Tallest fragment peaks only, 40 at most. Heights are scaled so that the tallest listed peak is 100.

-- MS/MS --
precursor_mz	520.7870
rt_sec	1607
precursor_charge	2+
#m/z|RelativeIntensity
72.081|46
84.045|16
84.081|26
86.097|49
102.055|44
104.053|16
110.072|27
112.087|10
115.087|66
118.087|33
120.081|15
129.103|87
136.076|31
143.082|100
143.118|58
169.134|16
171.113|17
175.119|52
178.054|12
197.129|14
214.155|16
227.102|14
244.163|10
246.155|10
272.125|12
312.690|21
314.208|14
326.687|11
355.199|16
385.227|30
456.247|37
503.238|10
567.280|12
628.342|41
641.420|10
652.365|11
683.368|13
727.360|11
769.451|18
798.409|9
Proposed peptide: AAEPEKTPVV, 90%
Modifications: none | Molecular formula: C46H77N11O16 | Precursor mass error: +4.3 ppm | Explained intensity: 45% | Bonds covered: 4 of 9 | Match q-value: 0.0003 | Protein match: Thioredoxin reductase (trxB, A0ABY6I8M1) | Position in protein: 315-324 | Species: Streptomyces peucetius | Measured neutral mass: 1039.559 Da
Peak annotations:
ion	m/z
y1	118.087
y3	314.208
y7	769.451
y7^2	385.227
b2	143.082
b3	272.125
b7	727.360
a2	115.087
PEK internal	355.199
PEKT internal	456.247
PEKTPV internal	652.365
imm V	72.081
imm E-H2O	84.045
imm K-NH3	84.081
imm E	102.055

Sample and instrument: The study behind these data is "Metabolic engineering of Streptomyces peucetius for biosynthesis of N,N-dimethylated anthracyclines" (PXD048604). Derived from Streptomyces peucetius subsp. caesius. The peptides come from proteins digested with trypsin. Peptides were fragmented with HCD and the spectra were recorded on Q Exactive HF.